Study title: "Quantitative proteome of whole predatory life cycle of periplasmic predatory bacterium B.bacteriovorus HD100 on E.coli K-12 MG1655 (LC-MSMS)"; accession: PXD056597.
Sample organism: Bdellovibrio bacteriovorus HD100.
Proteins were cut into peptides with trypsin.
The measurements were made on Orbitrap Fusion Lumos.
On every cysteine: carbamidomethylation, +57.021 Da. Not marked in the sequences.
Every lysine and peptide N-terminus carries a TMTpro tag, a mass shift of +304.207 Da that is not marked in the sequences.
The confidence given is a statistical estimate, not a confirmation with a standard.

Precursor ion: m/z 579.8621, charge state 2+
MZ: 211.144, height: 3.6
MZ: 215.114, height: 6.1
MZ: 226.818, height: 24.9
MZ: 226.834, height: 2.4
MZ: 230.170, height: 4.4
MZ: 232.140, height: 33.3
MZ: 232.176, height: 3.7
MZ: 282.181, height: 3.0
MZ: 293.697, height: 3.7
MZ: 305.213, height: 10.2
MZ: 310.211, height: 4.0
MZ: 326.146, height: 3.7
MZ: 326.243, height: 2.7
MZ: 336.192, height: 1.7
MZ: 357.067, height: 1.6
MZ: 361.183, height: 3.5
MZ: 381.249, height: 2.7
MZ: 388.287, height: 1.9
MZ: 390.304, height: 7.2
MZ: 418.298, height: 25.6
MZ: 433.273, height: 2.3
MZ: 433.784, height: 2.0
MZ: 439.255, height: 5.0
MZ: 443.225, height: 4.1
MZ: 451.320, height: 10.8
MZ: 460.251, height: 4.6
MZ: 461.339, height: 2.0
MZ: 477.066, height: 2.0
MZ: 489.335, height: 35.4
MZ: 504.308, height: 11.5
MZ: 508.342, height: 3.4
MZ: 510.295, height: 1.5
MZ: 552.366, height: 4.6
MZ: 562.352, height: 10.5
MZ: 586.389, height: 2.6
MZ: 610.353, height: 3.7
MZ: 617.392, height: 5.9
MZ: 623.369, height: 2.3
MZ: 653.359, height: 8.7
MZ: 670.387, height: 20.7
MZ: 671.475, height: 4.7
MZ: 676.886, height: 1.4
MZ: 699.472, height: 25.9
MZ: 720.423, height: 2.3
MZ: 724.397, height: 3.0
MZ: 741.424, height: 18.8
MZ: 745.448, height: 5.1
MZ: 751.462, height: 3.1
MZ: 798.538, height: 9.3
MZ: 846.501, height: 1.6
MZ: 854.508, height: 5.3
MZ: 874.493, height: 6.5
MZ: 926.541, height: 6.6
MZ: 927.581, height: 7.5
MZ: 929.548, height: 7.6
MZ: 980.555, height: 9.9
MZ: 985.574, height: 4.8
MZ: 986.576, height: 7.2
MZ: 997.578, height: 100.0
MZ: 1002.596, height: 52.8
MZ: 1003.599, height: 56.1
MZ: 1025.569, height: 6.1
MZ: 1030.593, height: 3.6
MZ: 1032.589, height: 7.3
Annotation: 232.140 is y(2)+, 361.183 is y(3)+, 460.251 is y(4)+, 670.387 is y(6)+, 741.424 is y(7)+, 418.298 is b(1)+, 489.335 is b(2)+, 586.389 is b(3)+, 699.472 is b(4)+, 798.538 is b(5)+, 927.581 is b(6)+, 215.114 is y(2)-NH3+, 443.225 is y(4)-NH3+, 653.359 is y(6)-NH3+, 724.397 is y(7)-NH3+, 390.304 is a(1)+, 461.339 is a(2)+, 671.475 is a(4)+, 282.181 is API internal, 310.211 is PIV internal, 381.249 is APIV internal, 439.255 is PIVE internal, 305.213 is intact tag
Candidates:
- LAPIVEGR	99%
Modified residues: only the fixed ones | Elemental formula: C46[13C]7H92N12[15N]2O14 | Theoretical neutral mass: 1157.7093 Da | Mass error: +0.3 ppm | Matched intensity: 38% | Backbone bonds with an ion: 6 of 7 | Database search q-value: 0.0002 | Protein match: DUF1266 domain-containing protein (Bd3309, Q6MI61) | Protein positions: 202-209 | Measured neutral mass: 1157.710 Da | Residues the ladder does not order: G7-R8
Another precursor seems to contribute: AQLQEIAQTK (3+), giving 451.320 is y(1)+, 504.308 is b(2)+, 552.366 is y(2)+, 617.392 is b(3)+, 745.448 is b(4)+, 751.462 is y(4)+, 874.493 is b(5)+